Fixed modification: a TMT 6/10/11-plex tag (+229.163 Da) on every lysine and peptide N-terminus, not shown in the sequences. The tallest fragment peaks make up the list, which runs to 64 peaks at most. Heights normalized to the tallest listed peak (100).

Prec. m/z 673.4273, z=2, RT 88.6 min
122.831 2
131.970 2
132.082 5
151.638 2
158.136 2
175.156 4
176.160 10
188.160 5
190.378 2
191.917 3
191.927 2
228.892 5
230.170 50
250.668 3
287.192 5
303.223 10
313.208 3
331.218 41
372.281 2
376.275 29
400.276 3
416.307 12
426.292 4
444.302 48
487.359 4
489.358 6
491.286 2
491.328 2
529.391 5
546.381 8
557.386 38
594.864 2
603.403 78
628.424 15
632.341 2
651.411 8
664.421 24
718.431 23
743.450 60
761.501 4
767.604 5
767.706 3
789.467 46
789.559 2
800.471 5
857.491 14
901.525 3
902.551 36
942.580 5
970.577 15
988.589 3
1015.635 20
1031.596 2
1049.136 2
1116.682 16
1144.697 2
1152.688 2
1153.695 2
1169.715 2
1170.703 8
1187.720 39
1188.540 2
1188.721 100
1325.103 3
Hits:
- TIIADGGIK: almost certain, 99%
Modifications: only the fixed ones | Molecular formula: C55[13C]8H110N12[15N]2O17 | Monoisotopic mass: 1344.8382 Da | Error: +1.3 ppm | Backbone bonds with an ion: 8 of 8 | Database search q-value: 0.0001 | Measured neutral mass: 1344.840 Da
What each peak is:
230.170 → tag ion
303.223 → a1
331.218 → b1
376.275 → y1
416.307 → a2
426.292 → b2-H2O
444.302 → b2
489.358 → y2
529.391 → a3
546.381 → y3
557.386 → b3
603.403 → y4
628.424 → b4
664.421 → prec-H2O^2+
718.431 → y5
743.450 → b5
789.467 → y6
800.471 → b6
857.491 → b7
902.551 → y7
942.580 → a8
970.577 → b8
1015.635 → y8

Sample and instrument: Sample origin: Lacticaseibacillus rhamnosus. The study compares the proteomes of naturally secreted extracellular vesicles (EVs) and artificially generated cell-derived vesicles (CDVs) from a water kefir isolate of Lactobacillus rhamnosus. The vesicle types were also compared in antioxidant and anti-inflammatory cell assays. Six samples were TMT 6-plex labelled and pooled into one LC-MS/MS run. Vesicles lysed in 8 M urea, reduced with DTT, alkylated with iodoacetamide, trypsin digested, C18 desalted, TMT 6-plex labelled and pooled; nano-LC on PepMap C18 50 cm, 180 min gradient, Orbitrap Exploris 480. Conditions of this sample: strain: BS-Pro-8 (KCTC 15876BP); material: bacterial vesicles (extracellular vesicles and cell-derived vesicles, pooled); method: TMT 6-plex, nano-LC C18, Orbitrap Exploris 480; tmt channels: extracellular vesicles and cell-derived vesicles. The protease used was trypsin. The data were collected using HCD fragmentation.